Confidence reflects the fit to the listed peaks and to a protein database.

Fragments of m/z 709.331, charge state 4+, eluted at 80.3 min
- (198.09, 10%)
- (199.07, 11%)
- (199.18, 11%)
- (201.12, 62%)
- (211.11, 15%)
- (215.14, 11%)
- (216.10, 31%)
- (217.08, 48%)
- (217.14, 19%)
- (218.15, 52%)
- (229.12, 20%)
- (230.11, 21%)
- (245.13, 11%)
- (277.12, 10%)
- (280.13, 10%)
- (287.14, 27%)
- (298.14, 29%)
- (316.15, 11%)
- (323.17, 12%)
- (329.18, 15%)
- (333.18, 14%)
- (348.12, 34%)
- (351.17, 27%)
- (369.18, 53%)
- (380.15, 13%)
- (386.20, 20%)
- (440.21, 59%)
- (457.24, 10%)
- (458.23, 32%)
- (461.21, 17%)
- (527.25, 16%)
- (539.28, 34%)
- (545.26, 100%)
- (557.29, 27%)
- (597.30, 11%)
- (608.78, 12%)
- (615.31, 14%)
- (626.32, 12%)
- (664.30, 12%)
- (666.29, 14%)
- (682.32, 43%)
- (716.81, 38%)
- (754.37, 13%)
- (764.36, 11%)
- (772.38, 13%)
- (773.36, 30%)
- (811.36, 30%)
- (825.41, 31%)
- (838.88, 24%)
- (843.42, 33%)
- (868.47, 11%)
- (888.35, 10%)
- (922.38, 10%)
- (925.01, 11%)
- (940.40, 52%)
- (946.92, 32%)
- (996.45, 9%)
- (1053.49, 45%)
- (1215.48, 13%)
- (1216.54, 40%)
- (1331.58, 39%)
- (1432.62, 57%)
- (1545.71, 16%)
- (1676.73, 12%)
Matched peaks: y2 +AK 218.15 | y3 +D 333.18 | y5 +PD 545.26 | y6 +H 682.32 | y7 +E 811.36 | y8 +E 940.40 | y9 +L 1053.49 | y9++ 527.25 | y10 +Y 1216.54 | y10++ 608.78 | y11 +D 1331.58 | y11++ 666.29 | y12 +T 1432.62 | y12++ 716.81 | y13 +L 1545.71 | y13++ 773.36 | y14 +M 1676.73 | y14++ 838.88 | y16++ +SE 946.92 | y17++ +V 996.45 | b2 +EV 229.12 | b3 +S 316.15 | b5 +AA 458.23 | b6 +V 557.29 | b8 +SQ 772.38 | b9 +A 843.42 | y6-H2O 664.30 | y8-H2O 922.38 | y13-H2O++ 764.36 | b2-H2O 211.11 | b3-H2O 298.14 | b4-H2O 369.18 | b5-H2O 440.21 | b6-H2O 539.28 | b7-H2O 626.32 | b8-H2O 754.37 | b9-H2O 825.41 | a2 201.12 | int(SQ-H2O) 198.09 | int(SE-H2O) 199.07 | int(LT) 215.14 | int(SQ) 216.10 | int(SE) 217.08 | int(ML-CO) 217.14 | int(SAA) 230.11 | int(ML) 245.13 | int(SQA) 287.14 | int(VSAA) 329.18 | int(SEM) 348.12 | int(TDY) 380.15 | int(AVSQ) 386.20 | int(SEML) 461.21
Leading candidate: EVSAAVSQAVSEMLTDYLEEHPDDAK
Probability correct: 0.99
Elemental formula: C120H188N30O47S
Matched intensity: 91%
Cleavages seen: 19 of 25
Observed mass: 2833.295 Da
Order not fixed by the main ion series: E1-V2, S7-Q8, S11-E12, P22-D23, A25-K26

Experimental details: Source organism: Maribacter sp. MAR_2009_72. Digest: trypsin. Spectra were acquired by HCD fragmentation; the instrument was Q Exactive HF.